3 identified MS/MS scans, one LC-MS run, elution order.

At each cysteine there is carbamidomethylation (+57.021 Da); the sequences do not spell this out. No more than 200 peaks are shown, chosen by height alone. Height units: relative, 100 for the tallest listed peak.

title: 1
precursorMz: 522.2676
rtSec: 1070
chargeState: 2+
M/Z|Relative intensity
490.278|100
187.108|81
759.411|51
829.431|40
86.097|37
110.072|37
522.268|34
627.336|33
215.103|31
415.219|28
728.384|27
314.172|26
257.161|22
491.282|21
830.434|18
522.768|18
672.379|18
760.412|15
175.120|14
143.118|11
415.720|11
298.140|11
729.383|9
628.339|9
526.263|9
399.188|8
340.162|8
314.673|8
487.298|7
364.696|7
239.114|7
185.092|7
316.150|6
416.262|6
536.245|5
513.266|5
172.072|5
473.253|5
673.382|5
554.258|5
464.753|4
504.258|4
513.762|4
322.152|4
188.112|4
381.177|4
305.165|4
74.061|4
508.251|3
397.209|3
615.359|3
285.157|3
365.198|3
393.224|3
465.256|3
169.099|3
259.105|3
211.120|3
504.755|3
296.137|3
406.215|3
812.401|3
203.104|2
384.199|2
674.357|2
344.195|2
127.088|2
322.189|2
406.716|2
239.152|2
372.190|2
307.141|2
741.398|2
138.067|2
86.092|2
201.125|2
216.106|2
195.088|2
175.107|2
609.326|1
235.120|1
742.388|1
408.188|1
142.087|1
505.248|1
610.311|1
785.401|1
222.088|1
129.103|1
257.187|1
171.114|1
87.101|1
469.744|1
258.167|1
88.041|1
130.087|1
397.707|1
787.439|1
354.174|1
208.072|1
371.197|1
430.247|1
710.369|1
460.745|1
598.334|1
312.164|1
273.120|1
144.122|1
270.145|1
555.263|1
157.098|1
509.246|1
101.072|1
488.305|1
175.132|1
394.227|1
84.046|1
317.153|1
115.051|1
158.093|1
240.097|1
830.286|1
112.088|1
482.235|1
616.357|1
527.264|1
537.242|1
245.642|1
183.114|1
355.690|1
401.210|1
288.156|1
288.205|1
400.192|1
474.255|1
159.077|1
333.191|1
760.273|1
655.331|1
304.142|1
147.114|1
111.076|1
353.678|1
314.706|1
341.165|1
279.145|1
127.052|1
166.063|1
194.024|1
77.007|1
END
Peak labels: y1 +R (175.12); y2 +F (322.19); y3 +A (393.22); y4 +P (490.28); y4++ (245.64); y5 +H (627.34); y5++ (314.17); y6 +T (728.38); y6++ (364.70); y7 +T (829.43); y7++ (415.22); y8++ +V (464.75); b2 +DV (215.10); b3 +T (316.15); b5 +TH (554.26); y1-NH3 (158.09); y2-NH3 (305.17); y4-NH3 (473.25); y5-NH3 (610.31); y6-H2O (710.37); y6-H2O++ (355.69); y7-NH3 (812.40); y7-H2O++ (406.22); b3-H2O (298.14); b4-H2O (399.19); b5-H2O (536.25); a1 (88.04); a2 (187.11); a3 (288.16); a5 (526.26); parent-H2O++ (513.27); parent++ (522.27); int(PA) (169.10); int(TT-CO) (175.11); int(VT-H2O) (183.11); int(TT-H2O) (185.09); int(VT) (201.13); int(TT) (203.10); int(TH-CO) (211.12); int(HP) (235.12); int(TH) (239.11); int(TTH-H2O) (322.15); int(TTH) (340.16); immonium T (74.06); immonium H (110.07); immonium R-NH3 (112.09); immonium H isotope (111.08); a2 isotope (188.11); b2 isotope (216.11); y5++ isotope (314.67); b3 isotope (317.15); int(TTH) isotope (341.17); y6++ isotope (365.20); y3 isotope (394.23); b4-H2O isotope (400.19); y7-H2O++ isotope (406.72); y7++ isotope (415.72); y8++ isotope (465.26); y4-NH3 isotope (474.26); y4 isotope (491.28); parent-H2O++ isotope (513.76); parent++ isotope (522.77); a5 isotope (527.26); b5-H2O isotope (537.24); b5 isotope (555.26); y5 isotope (628.34); y6 isotope (729.38); y7 isotope (830.43)
Suggested sequence: DVTTHPAFR [0.99]
Modifications: none
Bonds covered: 8 of 8

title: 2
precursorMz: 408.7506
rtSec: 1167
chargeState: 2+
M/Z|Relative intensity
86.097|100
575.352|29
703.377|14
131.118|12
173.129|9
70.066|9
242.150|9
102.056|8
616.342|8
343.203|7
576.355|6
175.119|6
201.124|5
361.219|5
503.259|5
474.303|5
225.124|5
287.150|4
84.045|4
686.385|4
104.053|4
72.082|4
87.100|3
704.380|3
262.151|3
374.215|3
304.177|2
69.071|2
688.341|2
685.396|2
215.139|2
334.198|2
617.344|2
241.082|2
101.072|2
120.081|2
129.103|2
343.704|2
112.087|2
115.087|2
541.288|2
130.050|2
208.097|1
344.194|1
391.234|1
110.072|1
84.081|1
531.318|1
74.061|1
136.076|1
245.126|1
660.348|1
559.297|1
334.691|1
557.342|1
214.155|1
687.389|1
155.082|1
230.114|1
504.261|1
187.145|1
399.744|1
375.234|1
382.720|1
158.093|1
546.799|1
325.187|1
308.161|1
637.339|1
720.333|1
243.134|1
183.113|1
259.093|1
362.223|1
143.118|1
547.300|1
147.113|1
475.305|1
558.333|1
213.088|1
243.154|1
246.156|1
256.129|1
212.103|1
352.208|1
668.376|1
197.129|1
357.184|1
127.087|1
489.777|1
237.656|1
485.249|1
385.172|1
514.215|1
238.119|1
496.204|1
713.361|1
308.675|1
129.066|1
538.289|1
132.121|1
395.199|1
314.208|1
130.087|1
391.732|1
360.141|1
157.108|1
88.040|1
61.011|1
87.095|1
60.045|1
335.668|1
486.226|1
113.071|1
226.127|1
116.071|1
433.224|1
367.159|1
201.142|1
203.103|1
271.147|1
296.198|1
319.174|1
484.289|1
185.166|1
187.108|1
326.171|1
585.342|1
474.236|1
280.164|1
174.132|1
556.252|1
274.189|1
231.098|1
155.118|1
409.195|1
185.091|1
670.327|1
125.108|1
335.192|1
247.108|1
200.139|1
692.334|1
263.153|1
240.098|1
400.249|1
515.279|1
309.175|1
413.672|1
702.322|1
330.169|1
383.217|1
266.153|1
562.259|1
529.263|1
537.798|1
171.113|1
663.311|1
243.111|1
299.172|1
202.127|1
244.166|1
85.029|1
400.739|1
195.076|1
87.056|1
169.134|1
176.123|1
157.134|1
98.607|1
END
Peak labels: y1 +R (175.12); y2 +S (262.15); y3 +V (361.22); y4 +I (474.30); y4++ (237.66); y5 +T (575.35); y6++ +Q (352.21); b2 +IQ (242.15); y1-H2O (157.11); y1-NH3 (158.09); y2-NH3 (245.13); y3-NH3 (344.19); y5-H2O (557.34); y6-H2O (685.40); y6-NH3 (686.39); b2-NH3 (225.12); b3-H2O (325.19); b3-NH3 (326.17); a2 (214.16); parent-H2O++ (399.74); int(VS) (187.11); int(TI-CO) (187.15); int(TI-H2O) (197.13); int(QT-H2O) (212.10); int(TI) (215.14); int(QT) (230.11); int(TIV-H2O) (296.20); int(TIV) (314.21); int(QTI) (343.20); immonium S (60.05); immonium V (72.08); immonium T (74.06); immonium Q-NH3 (84.05); immonium L/I (86.10); immonium Q (101.07); immonium R-NH3 (112.09); immonium L/I isotope (87.10); y1 isotope (176.12); b2-NH3 isotope (226.13); b2 isotope (243.15); y2 isotope (263.15); y3 isotope (362.22); parent-H2O++ isotope (400.25); y4 isotope (475.31); y5 isotope (576.36); y6-NH3 isotope (687.39)
Suggested sequence: IQTIVSR [0.99]
Modifications: none
Bonds covered: 6 of 6

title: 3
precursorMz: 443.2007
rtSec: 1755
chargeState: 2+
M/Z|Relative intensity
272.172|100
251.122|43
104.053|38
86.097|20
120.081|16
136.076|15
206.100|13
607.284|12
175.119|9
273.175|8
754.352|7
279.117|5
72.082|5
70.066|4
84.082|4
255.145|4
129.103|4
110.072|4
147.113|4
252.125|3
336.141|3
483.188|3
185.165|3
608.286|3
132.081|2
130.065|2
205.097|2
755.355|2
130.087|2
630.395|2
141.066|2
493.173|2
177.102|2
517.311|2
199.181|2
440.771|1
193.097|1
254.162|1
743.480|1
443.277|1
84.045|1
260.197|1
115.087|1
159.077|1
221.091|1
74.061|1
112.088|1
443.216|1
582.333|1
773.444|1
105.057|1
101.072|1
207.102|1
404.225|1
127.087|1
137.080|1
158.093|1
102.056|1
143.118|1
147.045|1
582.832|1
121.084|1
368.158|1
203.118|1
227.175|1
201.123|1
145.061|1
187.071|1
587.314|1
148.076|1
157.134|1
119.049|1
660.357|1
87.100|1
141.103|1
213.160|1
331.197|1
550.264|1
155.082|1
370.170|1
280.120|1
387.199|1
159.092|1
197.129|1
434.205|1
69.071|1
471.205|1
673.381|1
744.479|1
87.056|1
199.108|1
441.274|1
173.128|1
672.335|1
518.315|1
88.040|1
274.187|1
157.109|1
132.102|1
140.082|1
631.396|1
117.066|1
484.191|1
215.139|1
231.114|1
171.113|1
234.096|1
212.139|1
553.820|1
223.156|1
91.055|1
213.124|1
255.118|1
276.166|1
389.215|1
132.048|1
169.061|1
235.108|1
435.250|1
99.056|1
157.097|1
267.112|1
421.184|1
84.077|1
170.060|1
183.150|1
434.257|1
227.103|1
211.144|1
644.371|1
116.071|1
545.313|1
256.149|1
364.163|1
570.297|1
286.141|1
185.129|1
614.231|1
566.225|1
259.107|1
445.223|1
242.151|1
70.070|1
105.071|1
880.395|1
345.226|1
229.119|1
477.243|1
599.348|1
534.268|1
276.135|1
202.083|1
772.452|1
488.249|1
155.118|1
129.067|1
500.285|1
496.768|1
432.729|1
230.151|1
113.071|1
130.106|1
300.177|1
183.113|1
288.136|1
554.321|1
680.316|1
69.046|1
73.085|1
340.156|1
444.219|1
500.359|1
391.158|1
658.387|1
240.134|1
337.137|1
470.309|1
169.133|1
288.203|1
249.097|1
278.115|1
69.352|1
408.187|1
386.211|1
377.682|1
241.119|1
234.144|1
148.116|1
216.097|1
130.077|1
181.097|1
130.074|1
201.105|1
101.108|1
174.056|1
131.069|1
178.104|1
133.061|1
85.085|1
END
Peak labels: y1 +R (175.12); y2 +P (272.17); y3 +D (387.20); y4 +Y (550.26); y5 +G (607.28); y6 +F (754.35); y6++ (377.68); b2 +MF (279.12); b3 +G (336.14); b5 +YD (614.23); y1-H2O (157.11); y1-NH3 (158.09); y2-H2O (254.16); y2-NH3 (255.15); y3-NH3 (370.17); a2 (251.12); int(FG-CO) (177.10); int(GY-CO) (193.10); int(FG) (205.10); int(GY) (221.09); int(FGY) (368.16); int(FGYD) (483.19); immonium P (70.07); immonium D (88.04); immonium M (104.05); immonium R-NH3 (112.09); immonium F (120.08); immonium Y (136.08); immonium M isotope (105.06); immonium F isotope (121.08); immonium Y isotope (137.08); int(FG-CO) isotope (178.10); a2 isotope (252.13); y2-NH3 isotope (256.15); y2 isotope (273.18); b2 isotope (280.12); int(FGYD) isotope (484.19); y5 isotope (608.29); y6 isotope (755.36)
Suggested sequence: MFGYDPR [0.99]
Modifications: none
Bonds covered: 6 of 6

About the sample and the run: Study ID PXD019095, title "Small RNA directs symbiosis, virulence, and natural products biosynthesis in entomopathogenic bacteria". This sample is of Photorhabdus laumondii origin. Protein cleavage by trypsin. The measurements were made on Q Exactive.